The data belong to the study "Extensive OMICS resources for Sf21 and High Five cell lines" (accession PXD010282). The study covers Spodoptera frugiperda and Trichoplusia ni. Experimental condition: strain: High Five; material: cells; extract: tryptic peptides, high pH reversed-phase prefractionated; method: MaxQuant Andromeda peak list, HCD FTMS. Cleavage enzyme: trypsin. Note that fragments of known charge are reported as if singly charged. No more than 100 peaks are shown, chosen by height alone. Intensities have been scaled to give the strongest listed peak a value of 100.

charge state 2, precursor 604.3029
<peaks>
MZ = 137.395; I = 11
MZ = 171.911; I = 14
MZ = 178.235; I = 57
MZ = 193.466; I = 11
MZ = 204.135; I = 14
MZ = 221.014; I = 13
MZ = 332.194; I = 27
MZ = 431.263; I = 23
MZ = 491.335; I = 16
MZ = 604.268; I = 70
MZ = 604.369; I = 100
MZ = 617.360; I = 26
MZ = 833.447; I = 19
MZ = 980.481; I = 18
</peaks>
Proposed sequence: LNM(ox)DTSVVQGK [99%]
Mass error: -0.2 ppm | Share of listed intensity explained: 30% | Bonds covered: 6 of 10 | Organism: Trichoplusia ni
Labelled peaks: 332.194 y3 | 617.360 y6 | 431.263 y4 | 833.447 y8 | 980.481 y9 | 204.135 y2